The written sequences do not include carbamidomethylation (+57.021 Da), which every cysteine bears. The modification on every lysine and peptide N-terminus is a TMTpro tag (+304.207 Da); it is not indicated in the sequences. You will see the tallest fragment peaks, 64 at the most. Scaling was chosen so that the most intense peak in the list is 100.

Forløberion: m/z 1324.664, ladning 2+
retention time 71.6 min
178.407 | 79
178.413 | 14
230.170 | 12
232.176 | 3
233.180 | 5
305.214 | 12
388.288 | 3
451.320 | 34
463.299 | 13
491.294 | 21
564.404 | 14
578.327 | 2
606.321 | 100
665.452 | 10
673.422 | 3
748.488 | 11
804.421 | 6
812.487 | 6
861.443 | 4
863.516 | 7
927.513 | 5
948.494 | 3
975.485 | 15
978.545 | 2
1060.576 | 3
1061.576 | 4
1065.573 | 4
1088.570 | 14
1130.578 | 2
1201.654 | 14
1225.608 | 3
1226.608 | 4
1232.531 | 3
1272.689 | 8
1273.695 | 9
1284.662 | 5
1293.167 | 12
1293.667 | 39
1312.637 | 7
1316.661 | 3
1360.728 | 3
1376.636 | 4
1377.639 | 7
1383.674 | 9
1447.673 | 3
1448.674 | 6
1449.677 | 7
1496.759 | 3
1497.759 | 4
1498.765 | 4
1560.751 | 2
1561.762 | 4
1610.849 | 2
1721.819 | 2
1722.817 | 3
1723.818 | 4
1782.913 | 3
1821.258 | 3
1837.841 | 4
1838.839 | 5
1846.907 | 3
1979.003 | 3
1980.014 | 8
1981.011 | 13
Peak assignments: 451.320 = y1 | 564.404 = y2 | 665.452 = y3 | 812.487 = y4 | 927.513 = y5 | 1376.636 = y9 | 1447.673 = y10 | 1560.751 = y11 | 491.294 = b1 | 606.321 = b2 | 804.421 = b4 | 861.443 = b5 | 975.485 = b6 | 1088.570 = b7 | 1201.654 = b8 | 1272.689 = b9 | 1721.819 = b13 | 748.488 = y4-CH4SO | 863.516 = y5-CH4SO | 978.545 = y6-CH4SO | 1065.573 = y7-CH4SO | 1225.608 = y8-CH4SO | 1312.637 = y9-CH4SO | 1383.674 = y10-CH4SO | 1496.759 = y11-CH4SO | 1979.003 = y16-CH4SO | 463.299 = a1 | 578.327 = a2 | 1060.576 = a7 | 305.214 = whole tag | 1226.608 = y8-CH4SO M+1 | 1273.695 = b9 M+1 | 1497.759 = y11-CH4SO M+1 | 1498.765 = y11-CH4SO M+2 | 1561.762 = y11 M+1 | 1722.817 = b13 M+1 | 1723.818 = b13 M+2
Hits:
#1 WDPTGNLLASCSDDM[+15.9949]TLK (almost certain)
Modified residues: oxidation on M15 | Elemental formula: C101[13C]14H184N24[15N]4O38S2 | Bonds covered: 13 of 17 | Protein's organism: Homo sapiens | Measured neutral mass: 2647.313 Da | Order not shown by the fragments: P3-T4, S10-D13

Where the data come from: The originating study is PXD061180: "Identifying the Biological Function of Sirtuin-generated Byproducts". Sample source (organism): Homo sapiens. Conditions of this sample: strain: HCT116; material: cell lysate; extract: soluble fraction after 48-58 °C heat gradient; multiplexed treatments: water control, O-acetyl-ADP-ribose, ADP-ribose, nicotinamide, NAD, AMP (1 mM each). The proteins were cleaved with trypsin. Recorded with HCD fragmentation (instrument: Orbitrap Fusion Lumos).